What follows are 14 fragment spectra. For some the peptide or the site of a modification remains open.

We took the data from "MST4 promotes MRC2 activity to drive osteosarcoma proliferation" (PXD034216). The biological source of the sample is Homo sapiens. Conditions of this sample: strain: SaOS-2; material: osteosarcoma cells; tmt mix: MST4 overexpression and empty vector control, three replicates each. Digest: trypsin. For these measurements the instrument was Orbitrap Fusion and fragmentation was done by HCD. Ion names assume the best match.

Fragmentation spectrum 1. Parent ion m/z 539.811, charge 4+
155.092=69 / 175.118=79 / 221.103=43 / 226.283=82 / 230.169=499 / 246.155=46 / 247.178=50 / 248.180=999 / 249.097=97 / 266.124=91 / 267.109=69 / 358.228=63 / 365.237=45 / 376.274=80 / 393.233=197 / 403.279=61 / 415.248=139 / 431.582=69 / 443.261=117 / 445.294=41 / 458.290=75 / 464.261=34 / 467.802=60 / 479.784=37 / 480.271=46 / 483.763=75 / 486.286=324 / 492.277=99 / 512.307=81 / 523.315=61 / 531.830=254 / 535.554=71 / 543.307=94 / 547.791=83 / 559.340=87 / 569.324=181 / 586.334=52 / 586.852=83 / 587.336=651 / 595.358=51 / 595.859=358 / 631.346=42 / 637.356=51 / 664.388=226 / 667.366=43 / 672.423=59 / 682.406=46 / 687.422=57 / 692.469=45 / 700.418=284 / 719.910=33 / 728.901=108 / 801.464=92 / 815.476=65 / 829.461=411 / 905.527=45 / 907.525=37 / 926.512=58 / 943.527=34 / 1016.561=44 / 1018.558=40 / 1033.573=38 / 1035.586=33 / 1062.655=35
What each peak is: 230.169 is intact tag, 376.274 is y1, 415.248 is b5++, 443.261 is y10+++, 483.763 is b6++, 535.554 is precursor-NH3++++, 586.852 is y9-H2O++, 587.336 is y9-NH3++, 595.859 is y9++, 664.388 is y10++, 682.406 is b4-H2O, 700.418 is b4, 719.910 is y11-H2O++, 728.901 is y11++, 829.461 is b5
Possible peptides:
#1 (tmt)-SRVQEHPASAEFVLK(tmt) [70%]
#2 none of these [30%]

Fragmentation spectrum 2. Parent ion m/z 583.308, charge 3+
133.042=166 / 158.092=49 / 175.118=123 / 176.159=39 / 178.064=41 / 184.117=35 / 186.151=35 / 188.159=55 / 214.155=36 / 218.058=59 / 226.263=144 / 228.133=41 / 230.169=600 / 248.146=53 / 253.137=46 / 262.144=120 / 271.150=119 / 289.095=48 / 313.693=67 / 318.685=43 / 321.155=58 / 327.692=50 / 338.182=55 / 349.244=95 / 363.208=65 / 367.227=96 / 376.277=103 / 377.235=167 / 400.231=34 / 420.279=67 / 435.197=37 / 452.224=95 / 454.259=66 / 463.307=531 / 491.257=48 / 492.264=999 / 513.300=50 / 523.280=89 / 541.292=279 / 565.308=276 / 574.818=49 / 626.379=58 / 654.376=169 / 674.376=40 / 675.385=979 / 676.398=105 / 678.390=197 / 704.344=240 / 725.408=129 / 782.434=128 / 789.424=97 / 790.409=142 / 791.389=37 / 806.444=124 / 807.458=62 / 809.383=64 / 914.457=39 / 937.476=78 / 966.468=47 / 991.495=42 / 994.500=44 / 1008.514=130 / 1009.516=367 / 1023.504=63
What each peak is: 133.042 is immonium C(cam), 158.092 is y1-NH3, 175.118 is y1, 184.117 is b1++, 230.169 is intact tag, 262.144 is b3-H2O++, 271.150 is b3++, 289.095 is int(AGC(cam)), 318.685 is b4-H2O++, 321.155 is y2-NH3, 327.692 is b4++, 338.182 is y2, 363.208 is b5++, 367.227 is b1, 435.197 is y3-NH3, 452.224 is y3, 454.259 is b2, 513.300 is a3, 523.280 is b3-H2O, 541.292 is b3, 565.308 is y4, 626.379 is a4, 654.376 is b4, 678.390 is y5, 725.408 is b5, 782.434 is b6, 789.424 is y6-NH3, 806.444 is y6, 1023.504 is y8
Possible peptides:
#1 (tmt)-HSSLAGC(cam)QIINYR [99%]
Modifications: a TMT 6/10/11-plex tag on the N-terminus and carbamidomethylation on C7; Protein's organism: Homo sapiens

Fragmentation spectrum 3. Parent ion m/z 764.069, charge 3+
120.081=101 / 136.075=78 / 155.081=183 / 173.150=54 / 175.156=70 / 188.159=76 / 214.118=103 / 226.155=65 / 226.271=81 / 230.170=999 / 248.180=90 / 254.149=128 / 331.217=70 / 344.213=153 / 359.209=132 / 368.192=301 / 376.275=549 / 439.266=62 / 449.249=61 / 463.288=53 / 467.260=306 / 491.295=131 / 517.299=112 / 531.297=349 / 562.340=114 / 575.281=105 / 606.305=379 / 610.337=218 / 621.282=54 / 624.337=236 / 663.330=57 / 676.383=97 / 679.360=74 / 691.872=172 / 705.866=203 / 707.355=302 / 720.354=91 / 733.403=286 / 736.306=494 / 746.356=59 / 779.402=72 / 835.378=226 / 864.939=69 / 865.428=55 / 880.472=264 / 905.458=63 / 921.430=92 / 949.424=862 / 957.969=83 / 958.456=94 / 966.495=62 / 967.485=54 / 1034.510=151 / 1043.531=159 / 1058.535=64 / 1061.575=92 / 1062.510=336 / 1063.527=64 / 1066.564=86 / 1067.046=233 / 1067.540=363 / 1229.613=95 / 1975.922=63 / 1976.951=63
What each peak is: 120.081 is immonium F, 136.075 is immonium Y, 230.170 is intact tag, 331.217 is a1, 359.209 is b1, 376.275 is y1, 491.295 is y2, 531.297 is b5++, 562.340 is y3, 575.281 is b3, 606.305 is y8-H2O++, 624.337 is b6++, 676.383 is y4, 705.866 is b7++, 733.403 is y5, 779.402 is b8++, 864.939 is b10++, 880.472 is y6, 957.969 is b12++, 966.495 is y12++, 1043.531 is y7, 1061.575 is b5, 1229.613 is y8
Possible peptides:
#1 (tmt)-ESEK(tmt)EWYFGNADK(tmt) [99%]
Modifications: a TMT 6/10/11-plex tag on the N-terminus, a TMT 6/10/11-plex tag on K4 and a TMT 6/10/11-plex tag on K13; Protein's organism: Homo sapiens

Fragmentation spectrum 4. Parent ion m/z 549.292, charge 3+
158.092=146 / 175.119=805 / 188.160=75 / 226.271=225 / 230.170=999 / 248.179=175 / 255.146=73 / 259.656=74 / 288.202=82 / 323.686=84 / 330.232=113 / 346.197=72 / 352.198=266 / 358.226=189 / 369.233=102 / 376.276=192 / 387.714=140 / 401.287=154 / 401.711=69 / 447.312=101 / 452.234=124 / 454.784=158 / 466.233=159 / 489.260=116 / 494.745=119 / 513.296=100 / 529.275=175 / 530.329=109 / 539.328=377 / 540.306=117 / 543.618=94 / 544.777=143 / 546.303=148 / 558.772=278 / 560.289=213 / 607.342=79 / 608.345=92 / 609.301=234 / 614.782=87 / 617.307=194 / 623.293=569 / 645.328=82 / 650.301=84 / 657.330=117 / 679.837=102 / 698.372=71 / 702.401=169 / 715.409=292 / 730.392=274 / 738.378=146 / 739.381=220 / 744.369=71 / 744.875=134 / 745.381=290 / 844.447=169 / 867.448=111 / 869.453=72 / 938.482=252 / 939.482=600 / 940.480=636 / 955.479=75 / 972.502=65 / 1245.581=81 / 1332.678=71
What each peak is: 158.092 is y1-NH3, 175.119 is y1, 230.170 is intact tag, 288.202 is y2, 401.287 is y3, 401.711 is b4++, 466.233 is b5++, 494.745 is b6++, 513.296 is y4-NH3, 529.275 is b2-NH3, 530.329 is y4, 543.618 is precursor-NH3+++, 546.303 is b2, 558.772 is b7++, 614.782 is b8-NH3++, 623.293 is b8++, 657.330 is b3-NH3, 679.837 is b9++, 715.409 is y6, 844.447 is y7, 955.479 is y8-NH3, 972.502 is y8, 1245.581 is b8
Possible peptides:
#1 (tmt)-RC(cam)QQEGQELLR [99%]
Modifications: a TMT 6/10/11-plex tag on the N-terminus and carbamidomethylation on C2; Protein's organism: Homo sapiens

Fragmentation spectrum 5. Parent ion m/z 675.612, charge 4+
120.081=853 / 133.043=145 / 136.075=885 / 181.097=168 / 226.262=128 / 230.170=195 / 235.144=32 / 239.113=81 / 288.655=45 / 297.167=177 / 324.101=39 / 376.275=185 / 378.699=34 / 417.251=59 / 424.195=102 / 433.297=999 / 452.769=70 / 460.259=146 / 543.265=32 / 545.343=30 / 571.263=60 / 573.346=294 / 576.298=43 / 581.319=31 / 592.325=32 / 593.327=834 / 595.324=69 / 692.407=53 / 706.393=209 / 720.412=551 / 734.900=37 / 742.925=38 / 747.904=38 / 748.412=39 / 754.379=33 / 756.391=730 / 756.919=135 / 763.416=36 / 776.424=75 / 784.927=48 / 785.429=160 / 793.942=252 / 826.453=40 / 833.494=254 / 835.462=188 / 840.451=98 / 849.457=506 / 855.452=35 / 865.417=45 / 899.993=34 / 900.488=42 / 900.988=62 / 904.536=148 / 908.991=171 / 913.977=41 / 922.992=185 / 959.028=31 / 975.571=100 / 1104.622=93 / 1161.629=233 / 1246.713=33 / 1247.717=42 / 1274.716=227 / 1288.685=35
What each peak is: 120.081 is immonium F, 133.043 is immonium C(cam), 136.075 is immonium Y, 230.170 is intact tag, 239.113 is int(HT), 288.655 is y3-NH3++, 297.167 is y3++, 324.101 is int(YC(cam)), 376.275 is y1, 378.699 is y4++, 424.195 is int(HTGQ), 433.297 is y2, 460.259 is b2, 545.343 is a3, 573.346 is b3, 576.298 is y3-NH3, 593.327 is y3, 706.393 is b11++, 720.412 is b4, 747.904 is b12-H2O++, 748.412 is b12-H2O++ isotope, 756.391 is y4, 756.919 is b12++, 776.424 is b13-H2O++, 785.429 is b13++, 833.494 is b5, 840.451 is b14-H2O++, 849.457 is b14++, 855.452 is y5, 904.536 is b6, 913.977 is b15-H2O++, 922.992 is b15++, 975.571 is b7, 1104.622 is b8, 1161.629 is b9, 1274.716 is b10
Possible peptides:
#1 (tmt)-TELFIAAEGIHTGQFVYC(cam)GK(tmt) [99%]
Modifications: a TMT 6/10/11-plex tag on the N-terminus, carbamidomethylation on C18 and a TMT 6/10/11-plex tag on K20; Protein's organism: Homo sapiens

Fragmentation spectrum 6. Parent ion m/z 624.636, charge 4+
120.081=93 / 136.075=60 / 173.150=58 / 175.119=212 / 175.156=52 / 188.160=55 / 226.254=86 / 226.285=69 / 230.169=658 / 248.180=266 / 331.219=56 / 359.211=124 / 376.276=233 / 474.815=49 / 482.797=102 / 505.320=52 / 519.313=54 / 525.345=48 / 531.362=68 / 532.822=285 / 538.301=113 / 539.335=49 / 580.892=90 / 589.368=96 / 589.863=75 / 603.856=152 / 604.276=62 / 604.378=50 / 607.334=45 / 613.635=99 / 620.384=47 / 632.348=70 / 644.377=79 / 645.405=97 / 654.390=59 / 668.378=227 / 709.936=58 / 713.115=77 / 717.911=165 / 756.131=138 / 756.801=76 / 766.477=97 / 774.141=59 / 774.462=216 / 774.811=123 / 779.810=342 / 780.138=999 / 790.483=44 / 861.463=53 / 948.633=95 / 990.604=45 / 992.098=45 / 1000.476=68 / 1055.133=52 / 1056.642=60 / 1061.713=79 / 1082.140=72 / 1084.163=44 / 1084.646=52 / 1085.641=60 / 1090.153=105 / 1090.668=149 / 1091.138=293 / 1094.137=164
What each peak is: 120.081 is immonium F, 230.169 is intact tag, 331.219 is a1, 359.211 is b1, 376.276 is y1, 474.815 is y4++, 482.797 is b4++, 531.362 is y5++, 539.335 is b5++, 580.892 is y6++, 603.856 is b6++, 607.334 is b3, 620.384 is precursor-NH3++++, 645.405 is y7++, 668.378 is b7++, 709.936 is y8++, 713.115 is y12+++, 717.911 is b8++, 766.477 is y9++, 774.462 is b9++, 948.633 is y4, 1061.713 is y5
Possible peptides:
#1 (tmt)-EFTK(tmt)LEEVLTNK(tmt)K(tmt) [99%]
Modifications: a TMT 6/10/11-plex tag on the N-terminus, a TMT 6/10/11-plex tag on K4, a TMT 6/10/11-plex tag on K12 and a TMT 6/10/11-plex tag on K13; Protein's organism: Homo sapiens

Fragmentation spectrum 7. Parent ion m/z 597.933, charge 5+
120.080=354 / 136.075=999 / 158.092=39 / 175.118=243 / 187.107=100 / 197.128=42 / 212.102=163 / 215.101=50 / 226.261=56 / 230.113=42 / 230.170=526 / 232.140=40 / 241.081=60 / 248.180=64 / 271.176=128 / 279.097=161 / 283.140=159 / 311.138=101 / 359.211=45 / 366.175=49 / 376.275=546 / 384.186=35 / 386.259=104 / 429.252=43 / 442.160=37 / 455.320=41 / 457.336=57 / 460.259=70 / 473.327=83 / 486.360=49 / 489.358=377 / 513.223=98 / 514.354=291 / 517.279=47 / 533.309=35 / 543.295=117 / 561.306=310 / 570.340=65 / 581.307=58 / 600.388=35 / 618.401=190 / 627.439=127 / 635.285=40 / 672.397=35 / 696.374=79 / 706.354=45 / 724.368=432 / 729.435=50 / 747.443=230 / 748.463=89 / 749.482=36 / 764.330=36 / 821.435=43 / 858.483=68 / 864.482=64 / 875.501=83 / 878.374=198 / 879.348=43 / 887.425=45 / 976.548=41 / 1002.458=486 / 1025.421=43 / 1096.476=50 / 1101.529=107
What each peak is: 136.075 is immonium Y, 187.107 is int(DV-CO), 212.102 is int(PN), 215.101 is int(DV), 230.113 is int(TQ), 230.170 is intact tag, 279.097 is int(YD), 283.140 is int(PNA), 359.211 is b1, 376.275 is y1, 384.186 is int(PNAT), 429.252 is y5-H2O++, 442.160 is int(YYD), 455.320 is int(K(tmt)P), 457.336 is int(VK(tmt)), 460.259 is b2, 489.358 is y2, 514.354 is int(GVK(tmt)), 533.309 is a3, 543.295 is b3-H2O, 561.306 is b3, 600.388 is y3-H2O, 618.401 is y3, 627.439 is int(LGVK(tmt)), 696.374 is a4, 706.354 is b4-H2O, 724.368 is b4, 729.435 is y4-H2O, 747.443 is y4, 864.482 is b11++, 875.501 is y5, 887.425 is b5, 976.548 is y6, 1002.458 is b6, 1101.529 is b7
Possible peptides:
#1 (tmt)-ETTYYDVLGVK(tmt)PNATQEELK(tmt) [99%]
Modifications: a TMT 6/10/11-plex tag on the N-terminus, a TMT 6/10/11-plex tag on K11 and a TMT 6/10/11-plex tag on K20; Protein's organism: Homo sapiens

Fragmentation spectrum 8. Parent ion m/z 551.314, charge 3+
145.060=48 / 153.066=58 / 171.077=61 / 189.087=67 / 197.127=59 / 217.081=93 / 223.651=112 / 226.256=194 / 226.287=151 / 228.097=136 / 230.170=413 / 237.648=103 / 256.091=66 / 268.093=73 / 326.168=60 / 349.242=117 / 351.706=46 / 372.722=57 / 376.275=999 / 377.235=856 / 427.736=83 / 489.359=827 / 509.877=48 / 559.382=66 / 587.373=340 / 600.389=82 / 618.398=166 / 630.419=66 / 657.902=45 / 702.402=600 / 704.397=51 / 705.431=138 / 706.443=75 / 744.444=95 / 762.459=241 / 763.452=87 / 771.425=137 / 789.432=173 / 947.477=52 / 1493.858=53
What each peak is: 145.060 is int(GS), 171.077 is int(ST-H2O), 189.087 is int(ST), 217.081 is int(SE), 230.170 is intact tag, 326.168 is int(PLD), 349.242 is a1, 372.722 is y5-H2O++, 376.275 is y1, 377.235 is b1, 489.359 is y2, 559.382 is a3, 587.373 is b3, 600.389 is y3-H2O, 618.398 is y3, 702.402 is b4, 705.431 is y4, 744.444 is y5-H2O, 762.459 is y5, 771.425 is b5-H2O, 789.432 is b5
Possible peptides:
#1 (tmt)-FPLDSTGSELK(tmt) [99%]
Modifications: a TMT 6/10/11-plex tag on the N-terminus and a TMT 6/10/11-plex tag on K11; Protein's organism: Homo sapiens

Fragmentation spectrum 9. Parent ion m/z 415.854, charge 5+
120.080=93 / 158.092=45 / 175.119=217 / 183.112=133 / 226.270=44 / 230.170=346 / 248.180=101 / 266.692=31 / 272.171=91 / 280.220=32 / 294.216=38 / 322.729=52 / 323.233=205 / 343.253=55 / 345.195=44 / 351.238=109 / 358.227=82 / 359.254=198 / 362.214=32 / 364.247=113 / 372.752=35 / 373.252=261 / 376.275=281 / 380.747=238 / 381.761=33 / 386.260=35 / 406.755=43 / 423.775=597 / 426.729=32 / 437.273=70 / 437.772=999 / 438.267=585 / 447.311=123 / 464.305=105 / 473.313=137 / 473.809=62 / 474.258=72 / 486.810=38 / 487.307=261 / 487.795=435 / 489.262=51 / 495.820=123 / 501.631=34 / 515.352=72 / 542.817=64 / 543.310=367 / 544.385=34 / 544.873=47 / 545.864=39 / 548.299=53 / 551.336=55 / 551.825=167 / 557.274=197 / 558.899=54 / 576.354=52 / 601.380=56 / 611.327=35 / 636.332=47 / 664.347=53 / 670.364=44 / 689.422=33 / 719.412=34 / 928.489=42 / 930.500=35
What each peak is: 158.092 is y1-NH3, 175.119 is y1, 230.170 is intact tag, 266.692 is y2++, 294.216 is b1++, 322.729 is b2++, 323.233 is y3++, 364.247 is b3-H2O++, 373.252 is b3++, 380.747 is y4++, 437.772 is b4++, 487.307 is b5++, 487.795 is y6++, 515.352 is y2-NH3, 543.310 is y7-NH3++, 551.336 is b6++, 551.825 is y7++
Possible peptides:
#1 (tmt)-K(tmt)GTEVQVDDIK(tmt)R [99%]
Modifications: a TMT 6/10/11-plex tag on the N-terminus, a TMT 6/10/11-plex tag on K1 and a TMT 6/10/11-plex tag on K11; Protein's organism: Homo sapiens

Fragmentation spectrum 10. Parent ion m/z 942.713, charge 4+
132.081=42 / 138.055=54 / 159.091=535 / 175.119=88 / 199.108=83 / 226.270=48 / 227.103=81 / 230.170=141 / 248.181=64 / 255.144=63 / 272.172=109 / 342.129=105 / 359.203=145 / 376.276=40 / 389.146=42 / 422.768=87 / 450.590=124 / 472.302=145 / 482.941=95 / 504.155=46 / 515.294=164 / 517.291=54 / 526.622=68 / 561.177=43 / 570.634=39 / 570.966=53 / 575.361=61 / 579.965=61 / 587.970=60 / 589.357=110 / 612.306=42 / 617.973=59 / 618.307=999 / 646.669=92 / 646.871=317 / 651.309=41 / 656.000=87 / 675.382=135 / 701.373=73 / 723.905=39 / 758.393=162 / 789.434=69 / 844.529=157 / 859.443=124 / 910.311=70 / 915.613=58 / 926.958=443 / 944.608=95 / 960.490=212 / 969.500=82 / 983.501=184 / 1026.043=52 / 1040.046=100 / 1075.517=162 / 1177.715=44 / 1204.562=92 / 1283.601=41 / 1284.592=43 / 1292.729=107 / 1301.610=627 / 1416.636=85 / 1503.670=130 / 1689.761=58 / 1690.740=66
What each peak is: 159.091 is immonium W, 175.119 is y1, 199.108 is int(PE-CO), 227.103 is int(PE), 230.170 is intact tag, 255.144 is y2-NH3, 272.172 is y2, 342.129 is int(DPE), 359.203 is y3, 389.146 is int(C(cam)DL), 422.768 is b3++, 450.590 is b8+++, 472.302 is b4++, 482.941 is b9+++, 504.155 is int(PMC(cam)D), 515.294 is y5, 526.622 is b10+++, 579.965 is b11+++, 589.357 is b6++, 618.307 is b12+++, 646.871 is b7++, 651.309 is y12++, 656.000 is b13+++, 675.382 is b8++, 701.373 is y6, 723.905 is b9++, 758.393 is y7, 789.434 is b10++, 844.529 is b3, 859.443 is y8, 926.958 is b12++, 960.490 is y9, 983.501 is b13++, 1040.046 is b14++, 1075.517 is y10, 1177.715 is b6, 1204.562 is y11, 1283.601 is y12-H2O, 1284.592 is y12-NH3, 1292.729 is b7, 1301.610 is y12, 1416.636 is y13, 1503.670 is y14, 1689.761 is y15
Possible peptides:
#1 (tmt)-K(tmt)QEVPHDGPMC(cam)DLLWSDPEDTTGWGVSPR [99%]
Modifications: a TMT 6/10/11-plex tag on the N-terminus, a TMT 6/10/11-plex tag on K1 and carbamidomethylation on C11; Protein's organism: Homo sapiens

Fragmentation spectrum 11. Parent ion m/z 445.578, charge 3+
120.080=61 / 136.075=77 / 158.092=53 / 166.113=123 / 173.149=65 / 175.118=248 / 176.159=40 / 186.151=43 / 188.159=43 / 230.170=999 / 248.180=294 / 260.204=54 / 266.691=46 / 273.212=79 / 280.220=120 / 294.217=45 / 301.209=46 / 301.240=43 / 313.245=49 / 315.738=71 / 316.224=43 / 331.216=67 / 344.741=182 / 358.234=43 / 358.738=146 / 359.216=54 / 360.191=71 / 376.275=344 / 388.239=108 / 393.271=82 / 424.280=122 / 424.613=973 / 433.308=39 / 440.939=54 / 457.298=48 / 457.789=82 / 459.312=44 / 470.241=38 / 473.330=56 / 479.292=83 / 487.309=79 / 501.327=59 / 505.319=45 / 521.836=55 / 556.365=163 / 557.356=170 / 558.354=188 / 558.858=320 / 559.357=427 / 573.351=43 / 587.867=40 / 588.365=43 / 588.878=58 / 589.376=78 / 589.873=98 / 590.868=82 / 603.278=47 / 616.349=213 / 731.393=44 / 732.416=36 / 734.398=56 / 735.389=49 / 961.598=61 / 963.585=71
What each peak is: 158.092 is y1-NH3, 166.113 is y2++, 175.118 is y1, 230.170 is intact tag, 331.216 is y2, 360.191 is y6++, 388.239 is b2, 473.330 is a3, 501.327 is b3, 603.278 is y5-NH3, 616.349 is b4
Possible peptides:
#1 (tmt)-GTIDVSSDRR [90%]
Modifications: a TMT 6/10/11-plex tag on the N-terminus; Protein's organism: Homo sapiens

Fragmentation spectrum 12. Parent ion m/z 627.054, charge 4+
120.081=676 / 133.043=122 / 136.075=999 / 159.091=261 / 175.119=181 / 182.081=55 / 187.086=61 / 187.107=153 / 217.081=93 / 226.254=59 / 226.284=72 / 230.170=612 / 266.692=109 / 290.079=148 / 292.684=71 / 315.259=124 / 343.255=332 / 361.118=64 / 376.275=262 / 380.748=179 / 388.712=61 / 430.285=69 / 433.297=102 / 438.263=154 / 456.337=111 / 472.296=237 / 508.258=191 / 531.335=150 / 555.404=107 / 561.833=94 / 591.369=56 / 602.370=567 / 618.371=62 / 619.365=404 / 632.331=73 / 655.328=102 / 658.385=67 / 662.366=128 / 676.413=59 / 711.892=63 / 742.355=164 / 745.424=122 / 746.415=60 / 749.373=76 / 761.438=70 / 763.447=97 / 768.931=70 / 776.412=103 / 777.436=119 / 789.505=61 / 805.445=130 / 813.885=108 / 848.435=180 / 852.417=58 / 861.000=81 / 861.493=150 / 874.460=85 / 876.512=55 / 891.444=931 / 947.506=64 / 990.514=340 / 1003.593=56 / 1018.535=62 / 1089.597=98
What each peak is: 120.081 is immonium F, 136.075 is immonium Y, 175.119 is y1, 230.170 is intact tag, 508.258 is b2, 655.328 is b3, 742.355 is b4, 749.373 is y12++, 813.885 is y13++
Possible peptides:
#1 (tmt)-YDFSHEILRDEESFFGER [90%]
Modifications: a TMT 6/10/11-plex tag on the N-terminus; Protein's organism: Homo sapiens

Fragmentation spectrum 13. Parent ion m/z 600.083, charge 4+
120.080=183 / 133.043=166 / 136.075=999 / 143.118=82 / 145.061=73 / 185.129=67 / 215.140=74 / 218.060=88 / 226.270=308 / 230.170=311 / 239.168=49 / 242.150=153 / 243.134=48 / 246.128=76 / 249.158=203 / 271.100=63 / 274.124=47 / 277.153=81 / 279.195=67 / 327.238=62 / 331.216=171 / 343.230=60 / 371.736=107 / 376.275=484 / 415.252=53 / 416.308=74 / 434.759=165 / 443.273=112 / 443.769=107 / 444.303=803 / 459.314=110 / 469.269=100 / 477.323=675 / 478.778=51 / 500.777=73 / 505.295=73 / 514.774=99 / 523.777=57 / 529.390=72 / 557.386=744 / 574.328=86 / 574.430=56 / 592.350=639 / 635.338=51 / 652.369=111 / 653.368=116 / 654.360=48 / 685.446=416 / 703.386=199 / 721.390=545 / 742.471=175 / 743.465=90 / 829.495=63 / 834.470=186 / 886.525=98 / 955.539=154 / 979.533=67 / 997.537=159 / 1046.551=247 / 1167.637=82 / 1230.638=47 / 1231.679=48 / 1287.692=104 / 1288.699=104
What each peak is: 133.043 is immonium C(cam), 136.075 is immonium Y, 145.061 is int(GS), 185.129 is int(LA), 215.140 is int(LE-CO), 218.060 is int(GC(cam)), 230.170 is intact tag, 239.168 is y2++, 242.150 is int(LQ), 243.134 is int(LE), 246.128 is int(C(cam)L-CO), 249.158 is int(IY-CO), 274.124 is int(C(cam)L), 277.153 is int(IY), 331.216 is b1, 376.275 is y1, 416.308 is a2, 444.303 is b2, 459.314 is y2-H2O, 477.323 is y2, 529.390 is a3, 557.386 is b3, 592.350 is y3, 685.446 is b4, 703.386 is y4-H2O, 721.390 is y4, 742.471 is b5, 829.495 is b6, 834.470 is y5, 886.525 is b7, 979.533 is y6-H2O, 997.537 is y6, 1046.551 is b8, 1167.637 is y8, 1287.692 is b11, 1288.699 is b11 isotope
Possible peptides:
#1 (tmt)-TLLQGSGC(cam)LAGIYLEDTK(tmt) [99%]
Modifications: a TMT 6/10/11-plex tag on the N-terminus, carbamidomethylation on C8 and a TMT 6/10/11-plex tag on K18; Protein's organism: Homo sapiens

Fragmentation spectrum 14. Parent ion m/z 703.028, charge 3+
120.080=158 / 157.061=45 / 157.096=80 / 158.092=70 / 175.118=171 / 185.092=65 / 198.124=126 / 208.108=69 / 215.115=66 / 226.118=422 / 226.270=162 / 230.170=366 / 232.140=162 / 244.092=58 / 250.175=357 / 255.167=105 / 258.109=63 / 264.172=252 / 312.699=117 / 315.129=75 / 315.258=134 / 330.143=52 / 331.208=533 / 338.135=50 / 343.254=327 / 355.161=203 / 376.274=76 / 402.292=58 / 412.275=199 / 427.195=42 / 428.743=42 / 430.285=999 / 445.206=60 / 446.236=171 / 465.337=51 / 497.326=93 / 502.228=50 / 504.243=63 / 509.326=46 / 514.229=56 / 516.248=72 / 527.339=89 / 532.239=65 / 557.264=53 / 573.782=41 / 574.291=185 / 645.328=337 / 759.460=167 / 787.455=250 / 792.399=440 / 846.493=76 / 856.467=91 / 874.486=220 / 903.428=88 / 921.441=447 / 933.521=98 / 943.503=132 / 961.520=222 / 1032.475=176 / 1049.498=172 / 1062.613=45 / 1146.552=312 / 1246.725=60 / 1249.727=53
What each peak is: 120.080 is immonium F, 157.096 is int(VG), 158.092 is y1-NH3, 175.118 is y1, 185.092 is int(SP), 198.124 is int(PQ-CO), 215.115 is y2-NH3, 226.118 is int(PQ), 230.170 is intact tag, 232.140 is y2, 244.092 is int(QD), 258.109 is int(QE), 315.129 is int(AQD), 315.258 is a1, 331.208 is y3, 338.135 is int(YSS), 343.254 is b1, 355.161 is int(PQE), 402.292 is a2, 412.275 is b2-H2O, 430.285 is b2, 445.206 is int(SPPY), 446.236 is y4, 502.228 is int(PQEF), 509.326 is b3-H2O, 516.248 is y9-H2O++, 527.339 is b3, 532.239 is int(PPYSS), 557.264 is y5-NH3, 573.782 is y10++, 574.291 is y5, 645.328 is y6, 759.460 is a5, 787.455 is b5, 792.399 is y7, 846.493 is a6, 856.467 is b6-H2O, 874.486 is b6, 903.428 is y8-H2O, 921.441 is y8, 933.521 is a7, 943.503 is b7-H2O, 961.520 is b7, 1032.475 is y9-NH3, 1049.498 is y9, 1146.552 is y10
Possible peptides:
#1 (tmt)-LSPPYSSPQEFAQDVGR [99%]
Modifications: a TMT 6/10/11-plex tag on the N-terminus; Protein's organism: Homo sapiens